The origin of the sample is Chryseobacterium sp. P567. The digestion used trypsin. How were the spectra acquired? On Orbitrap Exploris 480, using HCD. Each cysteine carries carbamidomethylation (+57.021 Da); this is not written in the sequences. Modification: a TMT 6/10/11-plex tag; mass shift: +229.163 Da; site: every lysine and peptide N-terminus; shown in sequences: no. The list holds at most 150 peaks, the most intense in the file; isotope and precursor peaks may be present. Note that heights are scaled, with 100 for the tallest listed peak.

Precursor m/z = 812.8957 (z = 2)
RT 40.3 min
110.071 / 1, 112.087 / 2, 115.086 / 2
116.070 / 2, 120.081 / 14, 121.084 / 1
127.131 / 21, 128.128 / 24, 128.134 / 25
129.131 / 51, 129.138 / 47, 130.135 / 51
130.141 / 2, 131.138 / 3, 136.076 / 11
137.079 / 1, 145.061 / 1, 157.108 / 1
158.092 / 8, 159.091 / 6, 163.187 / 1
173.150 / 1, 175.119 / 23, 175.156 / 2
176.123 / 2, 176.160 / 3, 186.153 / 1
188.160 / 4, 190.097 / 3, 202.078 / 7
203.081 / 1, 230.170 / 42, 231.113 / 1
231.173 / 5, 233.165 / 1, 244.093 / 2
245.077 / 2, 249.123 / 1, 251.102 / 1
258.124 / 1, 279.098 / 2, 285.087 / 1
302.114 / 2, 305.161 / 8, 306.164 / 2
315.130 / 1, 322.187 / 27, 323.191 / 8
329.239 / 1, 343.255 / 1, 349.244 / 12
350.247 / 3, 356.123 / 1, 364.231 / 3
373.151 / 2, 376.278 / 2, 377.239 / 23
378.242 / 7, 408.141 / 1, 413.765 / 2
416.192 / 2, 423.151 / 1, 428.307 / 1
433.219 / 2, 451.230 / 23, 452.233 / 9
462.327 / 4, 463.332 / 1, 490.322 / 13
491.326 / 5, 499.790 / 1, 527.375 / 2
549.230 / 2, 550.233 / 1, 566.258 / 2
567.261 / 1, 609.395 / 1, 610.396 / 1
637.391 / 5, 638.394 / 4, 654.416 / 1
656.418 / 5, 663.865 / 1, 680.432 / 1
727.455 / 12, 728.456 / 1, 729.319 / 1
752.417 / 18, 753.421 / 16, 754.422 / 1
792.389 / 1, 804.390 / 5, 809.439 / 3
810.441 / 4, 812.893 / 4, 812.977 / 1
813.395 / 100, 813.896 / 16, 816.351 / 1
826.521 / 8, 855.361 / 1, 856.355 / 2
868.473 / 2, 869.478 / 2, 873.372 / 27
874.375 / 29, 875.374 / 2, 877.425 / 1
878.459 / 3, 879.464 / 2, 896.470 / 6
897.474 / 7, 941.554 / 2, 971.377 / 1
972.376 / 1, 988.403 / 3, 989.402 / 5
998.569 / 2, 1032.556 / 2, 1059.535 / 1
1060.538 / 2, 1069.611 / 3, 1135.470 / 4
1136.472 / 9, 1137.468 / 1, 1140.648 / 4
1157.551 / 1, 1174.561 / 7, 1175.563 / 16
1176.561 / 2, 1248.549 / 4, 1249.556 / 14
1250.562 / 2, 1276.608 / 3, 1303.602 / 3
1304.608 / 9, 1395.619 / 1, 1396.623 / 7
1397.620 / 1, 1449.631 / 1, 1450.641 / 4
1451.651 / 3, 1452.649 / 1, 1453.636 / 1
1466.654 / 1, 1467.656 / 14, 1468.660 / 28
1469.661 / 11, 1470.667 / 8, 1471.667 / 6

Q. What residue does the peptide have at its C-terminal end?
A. It is arginine (R).

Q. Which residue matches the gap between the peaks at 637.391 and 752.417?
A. It works out to 115.026, which fits aspartate (D) (residue mass 115.027).

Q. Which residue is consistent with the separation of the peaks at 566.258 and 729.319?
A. It works out to 163.061, which fits tyrosine (Y) (residue mass 163.063).

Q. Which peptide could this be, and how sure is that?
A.
* FLFDGSYDEFR (0.99)

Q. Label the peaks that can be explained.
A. R-NH3 immonium at 112.087; F immonium at 120.081; F immonium M+1 at 121.084; reporter at 127.131; reporter at 128.128; reporter at 128.134; reporter at 129.131; reporter at 129.138; reporter at 130.135; reporter at 130.141; reporter at 131.138; Y immonium at 136.076; Y immonium M+1 at 137.079; internal GS at 145.061; y1-H2O at 157.108; y1-NH3 at 158.092; y1 at 175.119; y1 M+1 at 176.123; tag ion at 230.170; tag ion M+1 at 231.173; internal DE at 245.077; internal SY at 251.102; internal YD at 279.098; y2-NH3 at 305.161; y2-NH3 M+1 at 306.164; y2 at 322.187; y2 M+1 at 323.191; a1 at 349.244; a1 M+1 at 350.247; b1 at 377.239; b1 M+1 at 378.242; internal YDE at 408.141; internal DGSY at 423.151; y3-H2O at 433.219; y3 at 451.230; y3 M+1 at 452.233; a2 at 462.327; a2 M+1 at 463.332; b2 at 490.322; b2 M+1 at 491.326; y4-NH3 at 549.230; y4-NH3 M+1 at 550.233; y4 at 566.258; y4 M+1 at 567.261; a3 at 609.395; b3 at 637.391; b3 M+1 at 638.394; y5 at 729.319; b4 at 752.417; b4 M+1 at 753.421; b4 M+2 at 754.422; prec-NH3++ at 804.390; b5 at 809.439; prec++ at 812.893; y6 at 816.351; y7-H2O at 855.361; y7-NH3 at 856.355; a6 at 868.473; a6 M+1 at 869.478; y7 at 873.372; y7 M+1 at 874.375; y7 M+2 at 875.374; b6-H2O at 878.459; b6-H2O M+1 at 879.464; b6 at 896.470; y8-NH3 at 971.377; y8-NH3 M+1 at 972.376; y8 at 988.403; b7 at 1059.535; y9 at 1135.470; b8 at 1174.561; y10 at 1248.549; b9 at 1303.602

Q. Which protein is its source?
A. S-adenosylmethionine:tRNA ribosyltransferase-isomerase (queA, A0A0N0ZZZ8, Chryseobacterium indologenes), residues 135 to 145.

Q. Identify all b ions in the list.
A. b1, b2, b3, b4, b5, b6, b7, b8 and b9.

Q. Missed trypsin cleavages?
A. None present.

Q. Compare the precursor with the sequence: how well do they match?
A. By calculation the m/z is 812.8959, which means an error of -0.2 ppm.